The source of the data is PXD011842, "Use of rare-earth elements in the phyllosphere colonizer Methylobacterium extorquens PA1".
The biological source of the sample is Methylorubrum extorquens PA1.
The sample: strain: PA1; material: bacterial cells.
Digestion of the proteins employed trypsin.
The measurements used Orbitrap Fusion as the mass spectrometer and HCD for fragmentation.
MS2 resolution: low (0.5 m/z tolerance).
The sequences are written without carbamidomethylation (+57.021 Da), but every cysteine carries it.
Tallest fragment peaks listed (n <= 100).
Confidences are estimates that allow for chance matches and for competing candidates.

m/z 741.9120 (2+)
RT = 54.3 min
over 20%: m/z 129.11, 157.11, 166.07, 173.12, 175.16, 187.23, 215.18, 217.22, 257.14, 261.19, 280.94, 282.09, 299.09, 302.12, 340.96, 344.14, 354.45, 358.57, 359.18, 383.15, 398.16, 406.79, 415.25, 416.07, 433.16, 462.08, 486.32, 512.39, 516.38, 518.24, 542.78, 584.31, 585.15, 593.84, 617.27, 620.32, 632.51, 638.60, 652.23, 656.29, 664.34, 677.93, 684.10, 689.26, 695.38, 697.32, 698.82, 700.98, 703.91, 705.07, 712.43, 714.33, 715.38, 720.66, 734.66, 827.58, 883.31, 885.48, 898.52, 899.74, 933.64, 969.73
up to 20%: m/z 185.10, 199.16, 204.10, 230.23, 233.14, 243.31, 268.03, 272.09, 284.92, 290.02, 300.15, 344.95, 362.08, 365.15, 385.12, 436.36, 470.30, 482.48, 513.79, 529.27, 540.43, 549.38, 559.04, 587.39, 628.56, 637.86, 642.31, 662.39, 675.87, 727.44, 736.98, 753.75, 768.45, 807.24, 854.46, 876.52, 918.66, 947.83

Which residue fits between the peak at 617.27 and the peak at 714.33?
Observed difference: 97.06. Matching residue: proline (P). Residue mass: 97.05.

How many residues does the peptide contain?
It contains 15 residues.

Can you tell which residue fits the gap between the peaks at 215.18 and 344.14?
The gap is 128.96, which matches glutamate (E), residue mass 129.04.

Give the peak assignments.
y2+ +GK = 204.10, y5+ +TPN = 516.38, y6+ +T = 617.27, y7+ +P = 714.33, y8+ +L = 827.58, y9+ +A = 898.52, y10+ +A = 969.73, b2+ +TI = 215.18, b3+ +E = 344.14, b6+ +AVA = 585.15, b7+ +A = 656.29, y1-H2O+ = 129.11, a2+ = 187.23, a5+ = 486.32, y4+ or b4+ = 415.25, y7+ iso1 = 715.38

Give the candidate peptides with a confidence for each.
* TIEAVAALPTTPNGK (very strong)

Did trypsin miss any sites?
None.

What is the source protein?
AMP-binding protein (KEC54_18830, A0AAX3WAI3), residues 476 to 490; it is shared, with other genes numbering 1.

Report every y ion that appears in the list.
y2, y5, y6, y7, y8, y9 and y10.

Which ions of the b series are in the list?
b2, b3, b6 and b7.